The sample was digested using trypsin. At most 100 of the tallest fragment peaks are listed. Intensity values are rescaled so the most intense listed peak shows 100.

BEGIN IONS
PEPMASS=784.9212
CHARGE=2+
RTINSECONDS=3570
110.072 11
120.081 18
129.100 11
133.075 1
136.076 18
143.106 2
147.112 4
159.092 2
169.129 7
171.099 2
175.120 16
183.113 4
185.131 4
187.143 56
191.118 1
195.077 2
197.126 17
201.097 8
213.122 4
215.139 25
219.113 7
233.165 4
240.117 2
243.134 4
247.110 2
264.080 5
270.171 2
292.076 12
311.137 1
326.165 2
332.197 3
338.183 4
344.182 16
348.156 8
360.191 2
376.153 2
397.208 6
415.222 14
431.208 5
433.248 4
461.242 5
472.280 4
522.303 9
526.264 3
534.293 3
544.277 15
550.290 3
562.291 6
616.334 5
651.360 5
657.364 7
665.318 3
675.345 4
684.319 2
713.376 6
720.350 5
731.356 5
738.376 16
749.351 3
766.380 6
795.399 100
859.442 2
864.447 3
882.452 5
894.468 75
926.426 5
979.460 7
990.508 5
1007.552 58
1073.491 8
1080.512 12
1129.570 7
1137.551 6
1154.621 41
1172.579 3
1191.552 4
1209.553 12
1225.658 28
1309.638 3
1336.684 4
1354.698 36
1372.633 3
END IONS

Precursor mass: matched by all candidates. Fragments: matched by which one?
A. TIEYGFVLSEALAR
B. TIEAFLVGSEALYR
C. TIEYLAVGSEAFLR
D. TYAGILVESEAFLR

B, peptide TIEAFLVGSEALYR.

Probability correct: 99%
Peak annotations: 175.12 = y1+, 338.18 = y2+, 522.30 = y4+, 738.38 = y6+, 795.40 = y7+, 894.47 = y8+, 1007.55 = y9+, 1154.62 = y10+, 1225.66 = y11+, 1354.70 = y12+, 215.14 = b2+, 344.18 = b3+, 415.22 = b4+, 562.29 = b5+, 1336.68 = y12-H2O+, 197.13 = b2-H2O+, 397.21 = b4-H2O+, 544.28 = b5-H2O+, 657.36 = b6-H2O+, 187.14 = a2+, 534.29 = a5+, 191.12 = int(AF-CO), 219.11 = int(AF), 243.13 = int(IE), 332.20 = int(AFL), 348.16 = int(EAF), 461.24 = int(IEAF), 120.08 = imm. F, 136.08 = imm. Y